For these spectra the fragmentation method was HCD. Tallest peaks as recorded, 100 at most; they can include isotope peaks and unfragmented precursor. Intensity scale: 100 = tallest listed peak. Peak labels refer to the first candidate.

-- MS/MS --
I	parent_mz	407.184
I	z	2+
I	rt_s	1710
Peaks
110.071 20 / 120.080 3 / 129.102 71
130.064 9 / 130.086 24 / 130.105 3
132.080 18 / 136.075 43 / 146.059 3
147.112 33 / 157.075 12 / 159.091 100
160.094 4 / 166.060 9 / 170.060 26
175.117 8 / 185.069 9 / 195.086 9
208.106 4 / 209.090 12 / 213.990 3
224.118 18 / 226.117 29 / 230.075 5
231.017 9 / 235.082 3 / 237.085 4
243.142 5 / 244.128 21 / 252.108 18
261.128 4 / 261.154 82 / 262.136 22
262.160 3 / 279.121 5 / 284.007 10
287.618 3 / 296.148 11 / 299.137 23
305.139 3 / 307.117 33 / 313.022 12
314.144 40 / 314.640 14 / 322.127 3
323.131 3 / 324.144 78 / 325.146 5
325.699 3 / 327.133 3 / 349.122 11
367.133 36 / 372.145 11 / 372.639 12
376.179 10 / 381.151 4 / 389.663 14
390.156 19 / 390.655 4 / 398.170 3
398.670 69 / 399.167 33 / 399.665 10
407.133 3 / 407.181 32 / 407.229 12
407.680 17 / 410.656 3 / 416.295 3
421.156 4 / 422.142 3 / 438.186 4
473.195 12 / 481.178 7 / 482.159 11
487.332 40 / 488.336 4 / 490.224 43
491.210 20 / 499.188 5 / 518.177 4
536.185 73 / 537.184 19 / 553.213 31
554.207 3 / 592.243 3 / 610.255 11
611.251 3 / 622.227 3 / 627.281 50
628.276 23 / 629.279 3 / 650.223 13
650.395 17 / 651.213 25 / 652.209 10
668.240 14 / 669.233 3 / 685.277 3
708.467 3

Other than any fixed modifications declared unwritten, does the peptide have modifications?
The answer is no.

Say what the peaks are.
y(1) 147.112
y(2) 261.154
y(3) 376.179
y(4) 490.224
y(5) 627.281
y(5)++ 314.144
b(2) 324.144
b(3) 438.186
b(4) 553.213
y(1)-H2O 129.102
y(1)-NH3 130.086
y(2)-H2O 243.142
y(2)-NH3 244.128
y(4)-NH3 473.195
y(5)-NH3 610.255
y(5)-H2O++ 305.139
b(3)-NH3 421.156
b(4)-NH3 536.185
b(5)-NH3 650.223
a(2) 296.148
p-NH3++ 398.670
p++ 407.181
int(ND) 230.075
int(HN) 252.108
int(HND) 367.133
int(HNDN) 481.178
imm H 110.071
imm W 159.091
y(1)-H2O isotope 130.105
imm W isotope 160.094
y(2) isotope 262.160
b(2) isotope 325.146
p++ isotope 407.680
b(4)-NH3 isotope 537.184

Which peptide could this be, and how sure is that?
WHNDNK
Estimated confidence: 0.98
Other contenders: none found

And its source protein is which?
Creatine kinase B-type (CKB, P12277), residues 218 to 223 (other genes whose proteins hold it: 1).

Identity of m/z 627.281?
Ion: y(5). m/z: 627.281. Corresponds to the last 5 residues (HNDNK), charge 1+.

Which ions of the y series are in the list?
y1, y2, y3, y4 and y5.